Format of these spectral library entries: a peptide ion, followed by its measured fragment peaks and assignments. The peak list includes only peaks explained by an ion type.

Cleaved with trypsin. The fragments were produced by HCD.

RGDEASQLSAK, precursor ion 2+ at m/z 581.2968
84.080	18	K-NH3 immonium
86.096	19	L/I immonium
129.102	65	y1-H2O
130.085	16	y1-NH3
147.112	80	y1
218.148	51	y2
305.182	58	y3
363.663	30	b7-H2O^2
463.721	34	b9-H2O^2
529.236	23	b5
572.284	84	p-H2O^2
616.271	40	b6
744.330	100	b7
829.414	48	a8
840.371	66	b8-NH3
857.410	53	b8
926.420	34	b9-H2O
944.437	53	b9
987.479	46	y10-H2O
1015.476	63	b10
How sure: 99%

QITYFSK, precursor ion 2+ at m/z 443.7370
84.044	13	Q-NH3 immonium
84.080	21	K-NH3 immonium
86.096	45	L/I immonium
101.071	15	a1
120.080	29	F immonium
129.101	56	y1-H2O
130.086	17	y1-NH3
136.074	58	Y immonium
147.111	43	y1
187.142	26	int(IT-CO)
197.127	85	int(IT-H2O)
214.154	42	a2
215.138	16	int(IT)
216.136	31	y2-H2O
224.139	23	b2-H2O
234.144	85	y2
237.123	38	int(TY-CO)
242.149	13	b2
265.116	24	int(TY)
326.173	24	b3-NH3
381.213	95	y3
434.733	100	p-H2O^2
488.251	34	b4-H2O
544.282	44	y4
635.313	12	b5-H2O
645.322	90	y5
How sure: 99%

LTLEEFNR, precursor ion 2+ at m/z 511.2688
86.096	100	L/I immonium
120.080	33	F immonium
175.119	23	y1
187.144	51	a2
197.128	18	b2-H2O
215.138	32	b2
436.230	12	y3
565.270	37	y4
694.319	55	y5
807.402	63	y6
908.446	53	y7
How sure: 99%

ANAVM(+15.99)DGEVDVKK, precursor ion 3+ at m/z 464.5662
129.102	100	y1-H2O
130.086	20	y1-NH3
147.112	47	y1
158.091	15	a2
169.059	17	b2-NH3
186.087	54	b2
257.123	22	b3
275.207	28	y2
374.279	16	y3
486.755	20	y9-CH4SO^2
489.304	31	y4
518.753	49	y9^2
568.289	16	y10^2
588.373	19	y5
774.430	37	y7
889.457	40	y8
1036.506	25	y9
How sure: 99%